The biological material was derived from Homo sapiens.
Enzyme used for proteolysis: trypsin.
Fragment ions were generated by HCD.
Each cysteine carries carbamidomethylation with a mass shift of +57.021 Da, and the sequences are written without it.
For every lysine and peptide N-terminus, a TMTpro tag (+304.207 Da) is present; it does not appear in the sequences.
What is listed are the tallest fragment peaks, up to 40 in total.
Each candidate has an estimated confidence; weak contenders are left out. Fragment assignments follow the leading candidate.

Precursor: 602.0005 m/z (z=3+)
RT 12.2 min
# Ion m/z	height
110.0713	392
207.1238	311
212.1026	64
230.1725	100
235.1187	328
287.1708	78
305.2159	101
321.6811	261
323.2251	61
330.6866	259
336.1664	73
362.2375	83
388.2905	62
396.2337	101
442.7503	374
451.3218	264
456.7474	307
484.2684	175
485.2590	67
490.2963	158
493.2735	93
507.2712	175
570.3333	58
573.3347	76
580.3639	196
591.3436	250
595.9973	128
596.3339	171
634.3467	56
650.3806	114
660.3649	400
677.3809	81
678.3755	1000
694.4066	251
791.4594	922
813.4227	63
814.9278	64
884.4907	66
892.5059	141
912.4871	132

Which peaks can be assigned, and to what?
- imm(H), 110.0713
- int. PH-CO, 207.1238
- int. PN, 212.1026
- int. PH, 235.1187
- whole tag, 305.2159
- int. PHT, 336.1664
- b1, 362.2375
- y4^2, 396.2337
- y1, 451.3218
- b6^2, 456.7474
- b2, 490.2963
- b7^2, 507.2712
- b3-H2O, 573.3347
- y2, 580.3639
- b3, 591.3436
- prec-H2O^3, 595.9973
- prec-H2O^3+i, 596.3339
- a4, 650.3806
- b4-H2O, 660.3649
- y3-NH3, 677.3809
- b4, 678.3755
- y3, 694.4066
- y4, 791.4594
- a6, 884.4907
- y5, 892.5059
- b6, 912.4871

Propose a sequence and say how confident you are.
GQTSPHTPNEK
ID confidence: firm, 99%

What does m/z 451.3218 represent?
That's y1 at m/z 451.3218, in other words the last residue (K), charge 1+.

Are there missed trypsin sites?
None.